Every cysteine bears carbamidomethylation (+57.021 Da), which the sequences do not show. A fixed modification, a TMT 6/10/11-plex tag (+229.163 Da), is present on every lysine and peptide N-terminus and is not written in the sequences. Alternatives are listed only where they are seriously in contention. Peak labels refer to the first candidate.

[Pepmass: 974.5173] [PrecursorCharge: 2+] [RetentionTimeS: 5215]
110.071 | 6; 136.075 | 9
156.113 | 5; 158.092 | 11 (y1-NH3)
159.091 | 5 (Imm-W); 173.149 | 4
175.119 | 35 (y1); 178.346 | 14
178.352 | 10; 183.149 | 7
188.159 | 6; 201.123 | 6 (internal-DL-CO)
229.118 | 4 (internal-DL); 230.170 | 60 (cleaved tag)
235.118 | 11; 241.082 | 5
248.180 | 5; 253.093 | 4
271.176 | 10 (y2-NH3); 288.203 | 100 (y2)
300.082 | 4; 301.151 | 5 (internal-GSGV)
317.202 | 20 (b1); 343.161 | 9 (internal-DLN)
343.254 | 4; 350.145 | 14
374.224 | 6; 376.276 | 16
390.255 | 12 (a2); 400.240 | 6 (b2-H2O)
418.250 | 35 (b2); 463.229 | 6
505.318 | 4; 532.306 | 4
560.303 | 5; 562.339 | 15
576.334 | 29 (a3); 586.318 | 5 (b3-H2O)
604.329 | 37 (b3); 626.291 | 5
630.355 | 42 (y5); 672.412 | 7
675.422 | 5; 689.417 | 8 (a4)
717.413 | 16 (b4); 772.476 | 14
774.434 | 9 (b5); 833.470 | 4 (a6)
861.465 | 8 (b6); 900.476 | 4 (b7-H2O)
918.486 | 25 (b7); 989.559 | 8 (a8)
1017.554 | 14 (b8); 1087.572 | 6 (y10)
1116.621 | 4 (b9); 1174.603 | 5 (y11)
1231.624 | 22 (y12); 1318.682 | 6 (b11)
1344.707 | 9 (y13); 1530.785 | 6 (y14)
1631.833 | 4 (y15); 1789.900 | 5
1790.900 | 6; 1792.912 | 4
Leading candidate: STWIGSGVVSDLNDLR (0.99)
Modified residues: only the fixed ones
Precursor mass error: -3.3 ppm
Bonds covered: 12 of 15
Neutral mass: 1947.020 Da
Cleavage: one end was not made by the enzyme
Order not fixed by the main ion series: S10-D11, L12-D14

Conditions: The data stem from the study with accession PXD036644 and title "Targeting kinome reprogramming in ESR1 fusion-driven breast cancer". Species listed for the study: Homo sapiens and Mus musculus. Conditions of this sample: material: patient-derived xenograft tumor; clinical group: ER-positive breast cancer; fraction: 05. Enzyme used for proteolysis: trypsin. Recorded with HCD fragmentation (instrument: LTQ Orbitrap).